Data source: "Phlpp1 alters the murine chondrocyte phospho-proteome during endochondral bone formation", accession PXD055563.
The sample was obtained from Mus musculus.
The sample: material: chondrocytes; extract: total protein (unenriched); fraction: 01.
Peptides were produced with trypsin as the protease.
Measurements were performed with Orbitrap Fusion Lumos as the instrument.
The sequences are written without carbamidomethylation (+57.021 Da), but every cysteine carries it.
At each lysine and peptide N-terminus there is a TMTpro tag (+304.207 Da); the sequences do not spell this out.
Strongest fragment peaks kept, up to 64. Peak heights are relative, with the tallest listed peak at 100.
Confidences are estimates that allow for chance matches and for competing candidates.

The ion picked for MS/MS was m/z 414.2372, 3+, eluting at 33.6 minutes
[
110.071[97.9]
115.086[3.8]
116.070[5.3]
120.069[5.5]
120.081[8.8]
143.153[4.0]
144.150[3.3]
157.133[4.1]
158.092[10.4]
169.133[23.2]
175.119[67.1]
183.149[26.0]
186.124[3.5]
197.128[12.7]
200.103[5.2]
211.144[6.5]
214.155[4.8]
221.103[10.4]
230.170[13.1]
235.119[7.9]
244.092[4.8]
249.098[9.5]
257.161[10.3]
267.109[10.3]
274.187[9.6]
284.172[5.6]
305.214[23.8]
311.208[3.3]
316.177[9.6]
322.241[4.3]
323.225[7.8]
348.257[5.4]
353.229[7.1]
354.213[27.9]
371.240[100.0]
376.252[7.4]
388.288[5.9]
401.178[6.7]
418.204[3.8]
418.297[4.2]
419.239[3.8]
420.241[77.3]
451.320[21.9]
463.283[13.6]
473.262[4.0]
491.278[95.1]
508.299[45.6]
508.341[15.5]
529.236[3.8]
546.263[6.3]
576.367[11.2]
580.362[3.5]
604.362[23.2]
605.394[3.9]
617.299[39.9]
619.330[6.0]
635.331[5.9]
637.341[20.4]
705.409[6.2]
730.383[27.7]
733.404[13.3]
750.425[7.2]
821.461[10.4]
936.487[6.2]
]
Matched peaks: 175.12 y1, 274.19 y2, 371.24 y3, 186.12 y3++, 508.30 y4, 637.34 y5, 750.43 y6, 821.46 y7, 420.24 b1, 491.28 b2, 604.36 b3, 733.40 b4, 158.09 y1-NH3, 257.16 y2-NH3, 353.23 y3-H2O, 354.21 y3-NH3, 619.33 y5-H2O, 463.28 a2, 576.37 a3, 705.41 a4, 169.13 internal-PV-CO, 197.13 internal-PV, 235.12 internal-HP, 249.10 internal-EH-H2O, 267.11 internal-EH, 110.07 imm H, 305.21 cleaved tag
Ranking:
1) N[+0.9840]AIEHPVR, probability 0.99
Calculated monoisotopic mass: 1239.6896 Da | Matched intensity: 71% | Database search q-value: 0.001 | Source protein: Transmembrane 9 superfamily member 2 (Tm9sf2, P58021) | Location: 495-502 | Observed mass: 1239.690 Da | Order not fixed by the main ion series: none